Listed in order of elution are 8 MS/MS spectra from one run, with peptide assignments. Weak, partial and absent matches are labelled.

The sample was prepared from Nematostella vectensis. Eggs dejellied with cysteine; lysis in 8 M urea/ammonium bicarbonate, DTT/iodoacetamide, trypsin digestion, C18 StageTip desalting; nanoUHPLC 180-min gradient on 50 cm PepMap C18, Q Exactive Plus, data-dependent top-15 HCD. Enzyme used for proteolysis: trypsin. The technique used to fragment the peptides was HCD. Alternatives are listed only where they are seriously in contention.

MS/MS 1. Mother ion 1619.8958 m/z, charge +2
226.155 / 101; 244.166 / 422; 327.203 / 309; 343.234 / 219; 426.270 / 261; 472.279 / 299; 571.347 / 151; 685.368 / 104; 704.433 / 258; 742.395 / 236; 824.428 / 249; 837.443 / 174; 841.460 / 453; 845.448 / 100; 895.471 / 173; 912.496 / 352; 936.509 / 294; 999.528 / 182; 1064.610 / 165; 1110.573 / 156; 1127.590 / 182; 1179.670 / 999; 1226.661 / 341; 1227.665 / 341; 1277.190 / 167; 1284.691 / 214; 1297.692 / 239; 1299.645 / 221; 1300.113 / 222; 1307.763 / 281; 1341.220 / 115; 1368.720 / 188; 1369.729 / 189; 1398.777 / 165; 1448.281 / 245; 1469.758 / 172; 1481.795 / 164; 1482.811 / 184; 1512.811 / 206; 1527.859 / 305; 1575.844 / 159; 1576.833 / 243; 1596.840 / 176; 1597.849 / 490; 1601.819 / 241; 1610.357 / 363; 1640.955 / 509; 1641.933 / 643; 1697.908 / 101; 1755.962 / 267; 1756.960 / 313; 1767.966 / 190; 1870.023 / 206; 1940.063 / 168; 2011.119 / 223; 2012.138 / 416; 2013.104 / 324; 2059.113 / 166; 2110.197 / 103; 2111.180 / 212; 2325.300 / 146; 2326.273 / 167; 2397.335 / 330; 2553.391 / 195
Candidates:
1. VLNVMQGVASQVAALDLGYKPGVQNIVEVPK isolated at M+2	0.99
Calculated mass: 3235.7639 Da; Protein: NADH-ubiquinone oxidoreductase 75 kDa subunit, mitochondrial (NEMVEDRAFT_v1g226219, A7RI03); Residues the ladder does not order: V1-L2, M5-Q6, G18-Y19, P21-N25, P30-K31
Peak identities: {"226.155": "y2-H2O", "244.166": "y2", "327.203": "b3", "343.234": "y3", "426.270": "b4", "472.279": "y4", "571.347": "y5", "685.368": "b6", "742.395": "b7", "824.428": "b8-NH3", "841.460": "b8", "895.471": "b9-NH3", "912.496": "b9", "999.528": "b10", "1064.610": "y10-H2O", "1110.573": "b11-NH3", "1127.590": "b11", "1179.670": "y11", "1226.661": "b12", "1227.665": "b12 M+1", "1277.190": "b25++", "1297.692": "b13", "1307.763": "y12", "1368.720": "b14", "1369.729": "b14 M+1", "1481.795": "b15", "1482.811": "b15 M+1", "1512.811": "y29++", "1527.859": "y14", "1596.840": "b16", "1597.849": "b16 M+1", "1610.357": "precursor-NH3++", "1640.955": "y15", "1755.962": "y16", "1756.960": "y16 M+1", "1940.063": "y18", "2011.119": "y19", "2012.138": "y19 M+1", "2110.197": "y20", "2325.300": "y22", "2553.391": "b25"}

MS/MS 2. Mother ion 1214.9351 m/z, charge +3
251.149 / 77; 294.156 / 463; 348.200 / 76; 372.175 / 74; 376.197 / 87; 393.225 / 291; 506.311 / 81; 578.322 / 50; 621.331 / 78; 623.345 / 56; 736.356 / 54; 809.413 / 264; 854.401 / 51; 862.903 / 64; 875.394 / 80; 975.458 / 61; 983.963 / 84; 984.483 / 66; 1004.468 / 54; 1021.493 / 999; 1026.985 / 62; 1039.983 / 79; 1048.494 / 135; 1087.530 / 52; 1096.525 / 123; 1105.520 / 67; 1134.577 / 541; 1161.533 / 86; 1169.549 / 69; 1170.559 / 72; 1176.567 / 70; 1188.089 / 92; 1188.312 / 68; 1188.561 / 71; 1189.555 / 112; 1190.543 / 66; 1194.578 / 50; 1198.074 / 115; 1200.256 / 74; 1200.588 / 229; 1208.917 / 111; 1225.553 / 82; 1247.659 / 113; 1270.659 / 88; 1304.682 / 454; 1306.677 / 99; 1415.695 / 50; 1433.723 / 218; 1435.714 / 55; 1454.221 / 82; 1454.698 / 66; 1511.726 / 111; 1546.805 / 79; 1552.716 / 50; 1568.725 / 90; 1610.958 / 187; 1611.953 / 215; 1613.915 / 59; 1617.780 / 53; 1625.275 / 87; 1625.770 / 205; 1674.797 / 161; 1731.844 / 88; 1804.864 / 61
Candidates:
1. HIVLDDC(cam)TVE(co2)KIEELEELEGILPDGENSFKK	0.10
2. HIVLDDC(cam)TVEKIEE(co2)LEELEGILPDGENSFKK	0.10
3. HIVLDDC(cam)TVEKIE(co2)ELEELEGILPDGENSFKK	0.10
4. anything else	0.70
Localization is not certain.
Peak identities for the first candidate: {"251.149": "b2", "372.175": "IEE internal", "578.322": "b5", "623.345": "y5", "809.413": "y7", "854.401": "b14-H2O++", "975.458": "b16-H2O++", "1004.468": "y9-NH3", "1021.493": "y9", "1039.983": "b17-H2O++", "1096.525": "b18-H2O++", "1105.520": "b18++", "1134.577": "y10", "1161.533": "b19-NH3++", "1189.555": "b20-H2O++", "1208.917": "precursor-H2O+++", "1247.659": "y11", "1304.682": "y12", "1433.723": "y13", "1546.805": "y14"}

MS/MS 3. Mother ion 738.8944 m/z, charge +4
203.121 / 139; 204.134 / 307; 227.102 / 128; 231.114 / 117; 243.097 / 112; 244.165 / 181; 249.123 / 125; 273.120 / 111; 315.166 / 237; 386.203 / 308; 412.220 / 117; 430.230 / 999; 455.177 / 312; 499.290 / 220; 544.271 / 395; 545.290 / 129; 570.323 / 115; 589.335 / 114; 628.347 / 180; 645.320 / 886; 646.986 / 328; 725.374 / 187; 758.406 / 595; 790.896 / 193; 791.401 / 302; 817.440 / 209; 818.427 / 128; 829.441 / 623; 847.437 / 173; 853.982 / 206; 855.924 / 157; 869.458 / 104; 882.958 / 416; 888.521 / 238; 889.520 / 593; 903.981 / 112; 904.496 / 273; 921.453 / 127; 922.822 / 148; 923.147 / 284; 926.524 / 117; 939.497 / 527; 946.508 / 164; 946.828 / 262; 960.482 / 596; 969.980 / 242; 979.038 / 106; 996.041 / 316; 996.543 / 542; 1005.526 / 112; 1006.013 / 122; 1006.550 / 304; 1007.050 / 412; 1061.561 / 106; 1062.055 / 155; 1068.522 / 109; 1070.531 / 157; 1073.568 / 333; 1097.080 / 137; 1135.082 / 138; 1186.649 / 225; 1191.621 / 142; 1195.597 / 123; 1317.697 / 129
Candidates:
1. IASNIALKEGWLAEHMLIMALTNPEGK isolated at M+2	0.99
Calculated mass: 2949.5456 Da; Protein: phosphoenolpyruvate carboxykinase (GTP) (NEMVEDRAFT_v1g103590, A7S418); Residues the ladder does not order: I1-A2, S3-N4, L7-K8, G10-H15, P24-E25, G26-K27
Peak identities: {"204.134": "y2", "227.102": "PE internal", "244.165": "a3", "273.120": "ASN internal", "315.166": "y3-H2O", "386.203": "b4", "412.220": "y4-H2O", "430.230": "y4", "499.290": "b5", "544.271": "y5", "545.290": "b15+++", "570.323": "b6", "645.320": "y6", "758.406": "y7", "817.440": "b15++", "829.441": "y8", "882.958": "b16++", "922.822": "y25+++", "939.497": "b17++", "960.482": "y9", "996.041": "b18++", "996.543": "b18++ M+1", "1006.013": "y18++", "1061.561": "b19++", "1062.055": "b19++ M+1", "1070.531": "y19++", "1073.568": "y10", "1097.080": "b20++", "1186.649": "y11", "1317.697": "y12"}

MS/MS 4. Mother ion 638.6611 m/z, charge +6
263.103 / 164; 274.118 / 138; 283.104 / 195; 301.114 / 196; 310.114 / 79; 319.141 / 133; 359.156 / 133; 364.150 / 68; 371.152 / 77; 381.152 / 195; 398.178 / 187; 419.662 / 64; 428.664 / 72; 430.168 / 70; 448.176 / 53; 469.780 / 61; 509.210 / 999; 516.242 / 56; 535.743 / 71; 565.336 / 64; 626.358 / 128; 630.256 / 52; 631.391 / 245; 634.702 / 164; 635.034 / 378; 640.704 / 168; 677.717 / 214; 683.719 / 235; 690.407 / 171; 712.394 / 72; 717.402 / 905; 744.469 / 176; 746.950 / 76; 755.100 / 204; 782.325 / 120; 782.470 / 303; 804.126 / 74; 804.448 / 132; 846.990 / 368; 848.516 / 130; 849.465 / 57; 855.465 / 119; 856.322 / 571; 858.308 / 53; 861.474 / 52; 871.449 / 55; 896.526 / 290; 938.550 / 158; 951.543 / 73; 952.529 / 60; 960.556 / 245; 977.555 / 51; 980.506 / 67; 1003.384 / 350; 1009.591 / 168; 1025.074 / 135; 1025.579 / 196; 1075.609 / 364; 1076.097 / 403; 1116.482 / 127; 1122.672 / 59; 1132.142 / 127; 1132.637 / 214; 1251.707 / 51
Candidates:
1. HGDAQMTDFIEGNFLTEQVEAIKELAGHLTNLKR isolated at M+1	0.98
Calculated mass: 3824.9156 Da; Protein: Ferritin (NEMVEDRAFT_v1g235103, A7S8I6); Residues the ladder does not order: H1-D3, M6-T7, E11-N13, G27-H28, T30-R34
Peak identities: {"263.103": "DF internal", "283.104": "EGN-H2O internal", "301.114": "EGN internal", "310.114": "b3", "319.141": "GNF internal", "359.156": "TEQ internal", "364.150": "TDF internal", "371.152": "b7++", "381.152": "b4", "419.662": "b8-H2O++", "428.664": "b8++", "469.780": "y8++", "509.210": "b5", "626.358": "y11++", "631.391": "y5", "640.704": "y17+++", "683.719": "y18+++", "690.407": "y12++", "717.402": "y19+++", "744.469": "y6", "746.950": "y13++", "755.100": "y20+++", "782.325": "b14++", "782.470": "y14++", "804.126": "y21+++", "846.990": "y15++", "856.322": "b8", "896.526": "y16++", "938.550": "y8", "951.543": "y17-H2O++", "960.556": "y17++", "1003.384": "b9", "1009.591": "y9", "1025.074": "y18++", "1025.579": "y18++ M+1", "1075.609": "y19++", "1116.482": "b10", "1122.672": "y10", "1132.142": "y20++", "1132.637": "y20++ M+1", "1251.707": "y11"}

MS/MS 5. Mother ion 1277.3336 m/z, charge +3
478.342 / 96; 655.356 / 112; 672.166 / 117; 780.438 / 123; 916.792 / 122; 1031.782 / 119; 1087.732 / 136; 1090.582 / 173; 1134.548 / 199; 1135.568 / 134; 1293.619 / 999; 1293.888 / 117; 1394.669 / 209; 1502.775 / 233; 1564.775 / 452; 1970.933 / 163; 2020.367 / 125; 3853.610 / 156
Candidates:
1. MKYPNLVTAALAASAPILYFQGLTPC(cam)EGFNEIVTK isolated at M+2	0.55
2. anything else	0.45
Peak identities: {"1293.619": "y11", "1394.669": "y12", "1502.775": "b15", "1564.775": "y14"}

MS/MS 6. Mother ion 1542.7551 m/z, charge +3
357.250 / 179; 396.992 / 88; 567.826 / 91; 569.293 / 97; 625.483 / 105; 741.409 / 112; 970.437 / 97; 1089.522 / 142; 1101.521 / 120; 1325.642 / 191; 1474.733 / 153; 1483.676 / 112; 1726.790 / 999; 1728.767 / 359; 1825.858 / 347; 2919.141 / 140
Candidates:
1. LSQIDAINDMPLYPTEQILWDENVVPTEFYSGEDC(cam)LALPK isolated at M+2	0.55
2. anything else	0.45
Peak identities: {"357.250": "y3", "569.293": "PTEQI internal", "741.409": "b7", "1089.522": "y10", "1101.521": "b10", "1474.733": "b13", "1726.790": "y15", "1825.858": "y16"}

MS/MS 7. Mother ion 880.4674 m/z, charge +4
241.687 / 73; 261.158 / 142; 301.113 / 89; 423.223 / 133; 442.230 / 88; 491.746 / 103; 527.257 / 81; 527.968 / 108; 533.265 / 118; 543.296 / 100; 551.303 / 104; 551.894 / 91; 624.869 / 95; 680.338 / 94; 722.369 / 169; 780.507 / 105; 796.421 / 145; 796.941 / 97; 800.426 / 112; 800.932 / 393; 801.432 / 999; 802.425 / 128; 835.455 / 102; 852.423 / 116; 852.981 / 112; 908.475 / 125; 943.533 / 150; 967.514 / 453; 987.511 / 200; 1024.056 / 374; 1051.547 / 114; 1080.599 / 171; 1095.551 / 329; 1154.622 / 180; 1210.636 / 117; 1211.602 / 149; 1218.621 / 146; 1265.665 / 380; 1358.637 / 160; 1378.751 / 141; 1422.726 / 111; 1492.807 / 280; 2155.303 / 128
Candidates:
1. VLLC(cam)GPPNMTQFLLDNLVNLGLESSQIKFEK isolated at M+1	0.90
Calculated mass: 3516.8360 Da; Protein: Oxidoreductase NAD-binding domain-containing protein 1 (NEMVEDRAFT_v1g232587, A7S220); Residues the ladder does not order: V1-G5, P6-Q11, D15-N16, L17-V18, G21-L22, E23-K28, F29-K31
Peak identities: {"423.223": "y3", "442.230": "DNLV internal", "543.296": "b5", "852.981": "y15++", "967.514": "y17++", "1024.056": "y18++", "1080.599": "y19++", "1095.551": "y9", "1211.602": "b11", "1265.665": "y11", "1358.637": "b12", "1378.751": "y12", "1492.807": "y13"}

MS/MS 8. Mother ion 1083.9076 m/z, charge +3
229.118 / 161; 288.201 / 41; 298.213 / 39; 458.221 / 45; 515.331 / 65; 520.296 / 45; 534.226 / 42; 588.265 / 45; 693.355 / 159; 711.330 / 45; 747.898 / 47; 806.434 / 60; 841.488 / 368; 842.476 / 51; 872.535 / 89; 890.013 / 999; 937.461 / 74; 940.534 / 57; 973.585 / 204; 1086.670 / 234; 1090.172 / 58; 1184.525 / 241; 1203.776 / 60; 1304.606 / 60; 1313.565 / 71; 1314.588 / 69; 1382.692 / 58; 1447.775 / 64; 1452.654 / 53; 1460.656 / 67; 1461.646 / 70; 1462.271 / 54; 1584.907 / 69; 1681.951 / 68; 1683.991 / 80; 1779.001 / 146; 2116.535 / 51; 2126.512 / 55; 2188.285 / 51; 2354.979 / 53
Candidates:
1. ALASDVGDLNM(ox)YTTPPPSSGAVITMILNILR isolated at M+3	0.85
2. anything else	0.15
Calculated mass: 3245.6676 Da; Protein: Gamma-glutamyltransferase (NEMVEDRAFT_v1g112072, A7SBB1); Residues the ladder does not order: A1-D5, V6-T13, P17-V22, M25-L27, N28-I29, L30-R31
Peak identities: {"229.118": "DL internal", "288.201": "y2", "458.221": "b5", "515.331": "y4", "711.330": "b8-H2O", "841.488": "y16++", "872.535": "y7", "890.013": "y17++", "940.534": "y18++", "973.585": "y8", "1086.670": "y9", "1584.907": "y15", "1681.951": "y16", "1779.001": "y17"}